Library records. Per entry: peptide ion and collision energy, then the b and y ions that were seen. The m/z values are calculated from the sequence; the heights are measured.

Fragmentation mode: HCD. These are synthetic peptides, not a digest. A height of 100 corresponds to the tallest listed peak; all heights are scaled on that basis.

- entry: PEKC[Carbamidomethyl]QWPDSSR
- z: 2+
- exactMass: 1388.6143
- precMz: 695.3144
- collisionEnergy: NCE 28
mass/charge  intensity  Annotation
175.119  6  y1
227.103  27  b2
349.183  37  y3
355.198  22  b3
515.228  15  b4
518.219  4  y8(2+)
561.263  100  y5
582.267  94  y9(2+)
643.287  13  b5
646.788  21  y10(2+)
747.342  37  y6
829.366  44  b6
875.401  29  y7
1035.431  69  y8
1041.446  7  b8
1163.526  19  y9

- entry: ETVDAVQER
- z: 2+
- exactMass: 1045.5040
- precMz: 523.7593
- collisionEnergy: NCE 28
mass/charge  intensity  Annotation
175.119  7  y1
231.098  15  b2
266.148  8  y4(2+)
304.162  13  y2
330.166  1  b3
359.180  2  y6(2+)
408.714  7  y7(2+)
432.220  62  y3
445.193  2  b4
459.238  1  y8(2+)
516.230  3  b5
531.289  54  y4
602.326  50  y5
717.353  100  y6
816.421  42  y7
917.469  2  y8

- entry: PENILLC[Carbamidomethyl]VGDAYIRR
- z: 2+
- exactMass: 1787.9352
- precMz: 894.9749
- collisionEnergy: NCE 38
mass/charge  intensity  Annotation
175.119  39  y1
227.103  33  b2
331.220  3  y2
341.146  100  b3
454.230  39  b4
555.280  2  y9(2+)
567.314  12  b5
607.367  1  y4
611.822  3  y10(2+)
668.364  4  y11(2+)
678.405  30  y5
680.398  5  b6
724.906  3  y12(2+)
781.927  10  y13(2+)
793.432  4  y6
840.428  3  b7
846.448  3  y14(2+)
850.453  5  y7
949.521  4  y8
1109.552  8  y9
1111.545  2  b10
1222.636  5  y10
1335.720  4  y11
1614.831  2  b14

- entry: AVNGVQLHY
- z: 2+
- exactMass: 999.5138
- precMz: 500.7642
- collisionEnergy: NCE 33
mass/charge  intensity  Annotation
171.113  50  b2
182.081  5  y1
280.645  1  y4(2+)
285.156  15  b3
319.140  100  y2
342.177  7  b4
415.711  2  y7(2+)
432.224  27  y3
560.283  32  y4
659.351  12  y5
716.373  37  y6
830.416  81  y7
929.484  2  y8

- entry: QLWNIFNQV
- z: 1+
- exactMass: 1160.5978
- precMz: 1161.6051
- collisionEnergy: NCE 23
mass/charge  intensity  Annotation
507.256  32  y4
542.272  35  b4
655.356  77  b5
734.383  38  y6
802.425  70  b6
916.468  77  b7
920.462  43  y7
1044.526  100  b8

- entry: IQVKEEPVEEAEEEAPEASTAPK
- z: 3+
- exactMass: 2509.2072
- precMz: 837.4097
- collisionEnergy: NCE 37
mass/charge  intensity  Annotation
147.113  10  y1
242.150  58  b2
244.166  57  y2
315.203  18  y3
341.218  17  b3
400.711  21  y8(2+)
412.729  15  b7(2+)
416.250  12  y4
436.230  2  y9(2+)
462.263  7  b8(2+)
469.313  2  b4
503.282  19  y5
526.785  18  b9(2+)
574.320  23  y6
591.306  18  b10(2+)
598.356  10  b5
626.825  7  b11(2+)
691.346  2  b12(2+)
703.362  11  y7
727.398  32  b6
800.415  100  y8
824.451  4  b7
871.452  32  y9
923.520  19  b8
1000.495  20  y10
1052.562  15  b9
1129.537  12  y11
1181.605  6  b10
1252.642  3  b11
1258.580  7  y12
1329.617  2  y13
1381.685  3  b12